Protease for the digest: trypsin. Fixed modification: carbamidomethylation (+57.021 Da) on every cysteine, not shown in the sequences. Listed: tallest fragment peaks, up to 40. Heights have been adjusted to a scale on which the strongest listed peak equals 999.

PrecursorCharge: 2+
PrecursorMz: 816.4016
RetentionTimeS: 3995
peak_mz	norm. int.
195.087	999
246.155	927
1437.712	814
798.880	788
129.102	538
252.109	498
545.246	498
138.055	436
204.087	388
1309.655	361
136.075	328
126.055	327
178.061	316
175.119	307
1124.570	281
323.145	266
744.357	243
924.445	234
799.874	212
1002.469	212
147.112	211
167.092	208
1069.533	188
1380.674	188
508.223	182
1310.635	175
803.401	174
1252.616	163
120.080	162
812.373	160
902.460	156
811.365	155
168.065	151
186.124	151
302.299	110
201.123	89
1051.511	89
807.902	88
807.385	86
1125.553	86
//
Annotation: {"y1+ +R": 175.119, "y2+ +A": 246.155, "y6+": 811.365, "y7+ +L": 924.445, "y9+ +SI": 1124.570, "y11+ +GA": 1252.616, "y12+ +G": 1309.655, "y13+ +A": 1380.674, "y14+ +G": 1437.712, "b2+ +GH": 195.087, "b3+ +G": 252.109, "b4+ +A": 323.145, "b7+ +GGA": 508.223, "b12+": 1069.533, "y4-H2O+": 545.246, "b10-H2O+": 803.401, "a2+": 167.092, "precursor-H2O++": 807.385, "precursor-NH3++": 807.902, "int(SI)": 201.123, "Imm-F": 120.080, "y6+ M+1": 812.373}
Best match: GHGAGGASILTFW(ox)DAR 70%
Precursor neutral mass: 1630.789 Da